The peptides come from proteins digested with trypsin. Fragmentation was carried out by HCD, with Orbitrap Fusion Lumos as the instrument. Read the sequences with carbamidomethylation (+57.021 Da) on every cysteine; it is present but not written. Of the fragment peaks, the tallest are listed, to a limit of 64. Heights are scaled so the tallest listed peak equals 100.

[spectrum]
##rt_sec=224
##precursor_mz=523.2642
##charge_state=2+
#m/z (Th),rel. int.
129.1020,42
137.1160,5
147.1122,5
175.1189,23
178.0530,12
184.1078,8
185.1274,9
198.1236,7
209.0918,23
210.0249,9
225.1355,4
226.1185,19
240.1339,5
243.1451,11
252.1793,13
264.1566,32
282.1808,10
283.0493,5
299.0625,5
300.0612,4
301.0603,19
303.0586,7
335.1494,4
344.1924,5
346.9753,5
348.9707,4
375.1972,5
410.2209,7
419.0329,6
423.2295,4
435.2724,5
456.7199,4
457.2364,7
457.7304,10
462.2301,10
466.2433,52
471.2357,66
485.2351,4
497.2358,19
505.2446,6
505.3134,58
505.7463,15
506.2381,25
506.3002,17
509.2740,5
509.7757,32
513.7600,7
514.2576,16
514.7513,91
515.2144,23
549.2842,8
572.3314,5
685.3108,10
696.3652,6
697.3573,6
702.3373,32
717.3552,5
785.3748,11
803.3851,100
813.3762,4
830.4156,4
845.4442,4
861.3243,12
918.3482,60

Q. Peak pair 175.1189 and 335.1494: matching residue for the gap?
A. With a residue mass of 160.0306, cysteine (C) with carbamidomethylation matches the gap of 160.0305.

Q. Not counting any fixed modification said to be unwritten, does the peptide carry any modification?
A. Yes. The peptide carries the following: oxidation on H4.

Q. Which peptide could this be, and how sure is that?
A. NKTH[Oxidation]TLCR (probable)

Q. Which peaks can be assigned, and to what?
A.
175.12  y1
335.15  y2
549.28  y4
702.34  y5
803.39  y6
466.24  y7^2
243.15  b2
344.19  b3
685.31  y5-NH3
785.37  y6-H2O
457.24  y7-H2O^2
457.73  y7-NH3^2
225.14  b2-H2O
226.12  b2-NH3
514.26  precursor-H2O^2
514.75  precursor-NH3^2

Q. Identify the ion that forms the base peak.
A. The identity of the m/z 803.3851 peak is y6: the last 6 residues (THTLCR), charge 1+.

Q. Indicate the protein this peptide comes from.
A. Large ribosomal subunit protein eL37 (RPL37, P61927), residues 13 to 20.